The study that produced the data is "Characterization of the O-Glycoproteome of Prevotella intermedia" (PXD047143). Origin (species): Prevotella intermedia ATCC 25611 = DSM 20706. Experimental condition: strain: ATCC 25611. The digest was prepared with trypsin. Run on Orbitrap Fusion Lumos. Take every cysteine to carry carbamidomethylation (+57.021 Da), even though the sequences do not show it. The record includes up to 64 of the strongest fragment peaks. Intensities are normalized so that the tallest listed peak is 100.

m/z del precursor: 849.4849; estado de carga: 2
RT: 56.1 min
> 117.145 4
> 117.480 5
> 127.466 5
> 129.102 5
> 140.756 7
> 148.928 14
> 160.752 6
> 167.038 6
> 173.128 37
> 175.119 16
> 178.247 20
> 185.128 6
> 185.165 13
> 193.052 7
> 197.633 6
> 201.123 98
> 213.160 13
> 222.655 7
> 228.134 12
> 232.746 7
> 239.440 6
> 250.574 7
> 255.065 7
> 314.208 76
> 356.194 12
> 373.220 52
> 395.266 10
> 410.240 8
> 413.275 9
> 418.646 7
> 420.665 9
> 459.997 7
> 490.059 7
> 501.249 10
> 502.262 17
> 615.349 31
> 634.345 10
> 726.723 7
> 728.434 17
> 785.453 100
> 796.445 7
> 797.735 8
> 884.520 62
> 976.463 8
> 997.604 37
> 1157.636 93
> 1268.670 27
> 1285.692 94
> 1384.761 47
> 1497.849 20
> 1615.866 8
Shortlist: {"TVLVQCLVGLLEPTR": "99%"}
Mods: only the fixed ones | Chemical formula: C75H132N20O22S | Theoretical neutral mass: 1696.9546 Da | Explained intensity: 83% | Cleavages seen: 12 of 14 | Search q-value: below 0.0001 | Observed mass: 1696.955 Da
Peak identities: 173.128 a2; 175.119 y1; 185.165 int. VL-28; 201.123 b2; 213.160 int. VL; 228.134 int. VQ; 314.208 b3; 356.194 y3-17; 373.220 y3; 395.266 b4-18; 413.275 b4; 501.249 int. LVQC; 502.262 y4; 615.349 y5; 634.345 y11-18(2+); 728.434 y6; 785.453 y7; 796.445 b7-18; 884.520 y8; 997.604 y9; 1157.636 y10; 1268.670 y11-17; 1285.692 y11; 1384.761 y12; 1497.849 y13